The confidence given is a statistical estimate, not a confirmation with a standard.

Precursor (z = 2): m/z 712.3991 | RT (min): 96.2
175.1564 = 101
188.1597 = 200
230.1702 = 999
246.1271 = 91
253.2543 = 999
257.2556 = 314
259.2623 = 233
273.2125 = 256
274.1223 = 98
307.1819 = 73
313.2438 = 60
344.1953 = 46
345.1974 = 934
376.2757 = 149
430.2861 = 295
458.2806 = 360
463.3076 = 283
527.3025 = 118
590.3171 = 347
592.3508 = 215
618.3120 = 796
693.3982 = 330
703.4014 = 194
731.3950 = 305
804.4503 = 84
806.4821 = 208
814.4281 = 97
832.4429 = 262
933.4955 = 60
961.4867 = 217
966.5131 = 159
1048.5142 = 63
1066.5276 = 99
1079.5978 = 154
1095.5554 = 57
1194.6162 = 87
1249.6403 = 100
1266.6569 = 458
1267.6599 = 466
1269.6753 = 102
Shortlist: {"[TMT6plex]-DLC[Carbamidomethyl]LTESK[TMT6plex]": "high"}
Molecular formula: C55[13C]8H108N12[15N]2O20S
Calculated monoisotopic mass: 1422.7794 Da
Error: +3.0 ppm
Backbone bonds with an ion: 7 of 7
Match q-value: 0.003
Residues the ladder does not order: none
Ion assignments: whole tag 230.17, internal LC[Carbamidomethyl]-CO 246.13, internal LC[Carbamidomethyl] 274.12, b1 345.20, y1 376.28, a2 430.29, b2 458.28, y2 463.31, a3 590.32, y3 592.35, b3 618.31, y4 693.40, a4 703.40, b4 731.40, a5 804.45, y5 806.48, b5-H2O 814.43, b5 832.44, a6 933.50, b6 961.49, y6 966.51, b7 1048.51, y7 1079.60

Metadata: Taxonomy: Mytilus galloprovincialis. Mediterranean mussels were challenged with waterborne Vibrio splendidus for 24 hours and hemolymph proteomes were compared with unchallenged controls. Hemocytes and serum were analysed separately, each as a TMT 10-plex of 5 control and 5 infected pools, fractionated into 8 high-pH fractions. Hemolymph pools centrifuged into hemocytes and serum; urea/thiourea/CHAPS lysis, acetone precipitation, TCEP/IAA, trypsin digestion; TMT-10plex labelling (5 control, 5 infected), high-pH reversed-phase fractionation into 8 fractions; nanoLC-MS/MS on LTQ-Orbitrap Elite. Proteolysis: trypsin. MS instrument: LTQ Orbitrap Elite.